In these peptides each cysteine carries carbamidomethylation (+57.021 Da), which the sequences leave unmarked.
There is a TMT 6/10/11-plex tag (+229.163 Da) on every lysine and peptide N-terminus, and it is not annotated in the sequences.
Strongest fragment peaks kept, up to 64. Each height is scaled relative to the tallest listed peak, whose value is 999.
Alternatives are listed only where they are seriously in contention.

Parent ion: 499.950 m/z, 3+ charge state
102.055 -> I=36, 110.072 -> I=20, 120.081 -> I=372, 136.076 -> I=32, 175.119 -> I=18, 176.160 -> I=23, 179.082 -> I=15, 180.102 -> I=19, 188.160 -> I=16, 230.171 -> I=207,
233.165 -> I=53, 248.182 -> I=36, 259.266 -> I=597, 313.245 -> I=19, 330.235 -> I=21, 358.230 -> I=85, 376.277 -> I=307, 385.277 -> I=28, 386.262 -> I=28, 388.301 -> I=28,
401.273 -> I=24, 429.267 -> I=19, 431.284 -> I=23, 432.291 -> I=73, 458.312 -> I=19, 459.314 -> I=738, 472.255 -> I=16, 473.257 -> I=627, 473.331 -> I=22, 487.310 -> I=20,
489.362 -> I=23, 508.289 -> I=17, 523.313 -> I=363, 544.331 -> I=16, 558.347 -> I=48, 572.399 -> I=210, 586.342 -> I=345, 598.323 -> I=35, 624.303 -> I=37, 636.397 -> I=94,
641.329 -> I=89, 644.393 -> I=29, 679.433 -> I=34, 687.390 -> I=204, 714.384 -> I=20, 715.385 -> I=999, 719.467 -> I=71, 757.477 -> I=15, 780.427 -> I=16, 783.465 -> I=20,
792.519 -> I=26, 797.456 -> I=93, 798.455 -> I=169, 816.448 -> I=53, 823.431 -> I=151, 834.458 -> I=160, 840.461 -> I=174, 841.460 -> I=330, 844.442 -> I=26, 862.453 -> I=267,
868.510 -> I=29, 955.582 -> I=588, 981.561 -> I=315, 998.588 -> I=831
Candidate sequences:
* QDLEFIM(+15.99)K (99%)
PTMs: oxidation on M7 | Chemical formula: C62[13C]8H114N12[15N]2O19S | Theoretical neutral mass: 1496.8314 Da | Protein: Spore coat protein I (cotI, O34656) | Observed mass: 1496.828 Da | Stretches of unproven order: none
Ions assigned: 376.277 = y1; 523.313 = y2; 636.397 = y3; 783.465 = y4; 358.230 = b1; 473.257 = b2; 586.342 = b3; 715.385 = b4; 862.453 = b5; 459.314 = y2-CH4SO; 572.399 = y3-CH4SO; 719.467 = y4-CH4SO; 844.442 = b5-H2O; 330.235 = a1; 558.347 = a3; 687.390 = a4; 834.458 = a5; 102.055 = imm(E); 120.081 = imm(F); 230.171 = cleaved tag

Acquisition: Origin (species): Bacillus subtilis PY79. Experimental condition: strain: PY79; material: mature spores; extract: high pH reversed-phase peptide fraction; fraction: 4. The proteins had been digested by trypsin. Tandem mass spectra were obtained on Orbitrap Fusion.